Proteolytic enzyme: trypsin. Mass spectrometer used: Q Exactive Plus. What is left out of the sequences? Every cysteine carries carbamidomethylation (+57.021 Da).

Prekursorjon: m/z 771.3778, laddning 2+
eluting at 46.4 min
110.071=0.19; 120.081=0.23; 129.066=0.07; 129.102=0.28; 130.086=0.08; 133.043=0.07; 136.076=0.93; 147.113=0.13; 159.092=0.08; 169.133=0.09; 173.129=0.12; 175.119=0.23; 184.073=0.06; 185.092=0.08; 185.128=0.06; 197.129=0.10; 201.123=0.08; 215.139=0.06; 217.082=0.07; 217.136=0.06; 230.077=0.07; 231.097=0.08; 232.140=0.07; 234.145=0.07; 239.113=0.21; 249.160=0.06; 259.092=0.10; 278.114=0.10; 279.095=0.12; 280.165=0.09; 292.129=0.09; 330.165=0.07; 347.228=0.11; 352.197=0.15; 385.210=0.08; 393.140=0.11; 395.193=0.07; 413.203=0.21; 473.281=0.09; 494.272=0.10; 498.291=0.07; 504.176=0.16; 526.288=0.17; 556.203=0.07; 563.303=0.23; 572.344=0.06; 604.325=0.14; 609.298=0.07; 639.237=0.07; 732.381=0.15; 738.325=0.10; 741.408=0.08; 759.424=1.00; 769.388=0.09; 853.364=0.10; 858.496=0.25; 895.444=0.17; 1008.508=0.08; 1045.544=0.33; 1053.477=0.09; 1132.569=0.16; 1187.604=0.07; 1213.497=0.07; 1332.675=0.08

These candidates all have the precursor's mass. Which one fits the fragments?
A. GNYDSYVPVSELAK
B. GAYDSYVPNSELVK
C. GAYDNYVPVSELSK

GAYDNYVPVSELSK, listed as C. How many b and y ions does each candidate match? 2 for A, 4 for B and 8 for C.

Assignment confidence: confident
Marked peaks:
| m/z | ion |
|---|---|
| 759.42 | y7 |
| 136.08 | Imm-Y |
| 129.10 | y1-H2O |
| 858.50 | y8 |
| 563.30 | y5 |
| 413.20 | internal PVSE |
| 526.29 | internal PVSEL |
| 504.18 | b5-NH3 |
| 147.11 | y1 |
| 393.14 | internal YDN |
| 347.23 | y3 |
| 292.13 | b3 |
| 130.09 | y1-NH3 |
| 741.41 | y7-H2O |
| 234.15 | y2 |
| 129.07 | b2 |
| 556.20 | internal YDNY |
| 330.17 | internal SEL |